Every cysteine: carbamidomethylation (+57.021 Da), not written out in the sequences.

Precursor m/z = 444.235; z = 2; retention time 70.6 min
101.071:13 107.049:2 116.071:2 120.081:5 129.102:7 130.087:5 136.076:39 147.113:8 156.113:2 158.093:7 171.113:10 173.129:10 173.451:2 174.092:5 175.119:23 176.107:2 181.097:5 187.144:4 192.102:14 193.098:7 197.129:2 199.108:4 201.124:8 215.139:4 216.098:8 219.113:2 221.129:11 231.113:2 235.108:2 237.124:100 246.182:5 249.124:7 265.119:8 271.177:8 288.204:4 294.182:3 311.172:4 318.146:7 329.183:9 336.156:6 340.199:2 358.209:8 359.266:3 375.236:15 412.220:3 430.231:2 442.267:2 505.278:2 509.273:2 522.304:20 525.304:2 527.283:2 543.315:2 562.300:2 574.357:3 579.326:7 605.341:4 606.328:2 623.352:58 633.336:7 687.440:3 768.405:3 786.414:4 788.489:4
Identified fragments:
| m/z | ion |
|---|---|
| 175.119 | y1 |
| 288.204 | y2 |
| 375.236 | y3 |
| 522.304 | y4 |
| 623.352 | y5 |
| 786.414 | y6 |
| 265.119 | b2 |
| 158.093 | y1-NH3 |
| 271.177 | y2-NH3 |
| 358.209 | y3-NH3 |
| 505.278 | y4-NH3 |
| 605.341 | y5-H2O |
| 606.328 | y5-NH3 |
| 768.405 | y6-H2O |
| 237.124 | a2 |
| 173.129 | internal-SI-CO |
| 201.124 | internal-SI |
| 221.129 | internal-TF-CO |
| 231.113 | internal-TF-H2O |
| 235.108 | internal-FS |
| 249.124 | internal-TF |
| 318.146 | internal-TFS-H2O |
| 336.156 | internal-TFS |
| 120.081 | Imm-F |
| 136.076 | Imm-Y |
Proposed sequence: TYTFSIR - very strong
Modified residues: none; Backbone bonds with an ion: 6 of 6; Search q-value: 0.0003; From protein: ABC transporter, substrate-binding protein, family 5 (dppA, D5RB36); Protein positions: 90-96; Species: Fusobacterium nucleatum; Observed mass: 886.455 Da; Residues whose order the peaks leave open: none

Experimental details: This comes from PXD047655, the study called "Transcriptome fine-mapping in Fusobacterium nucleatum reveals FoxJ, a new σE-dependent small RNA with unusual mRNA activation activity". Taxonomy: Fusobacterium nucleatum subsp. nucleatum ATCC 23726. Sample details: strain: ATCC 23726; material: cells; genome: NZ_CP028109.1. The proteins were cleaved with trypsin. Data were collected with HCD fragmentation on Orbitrap Fusion.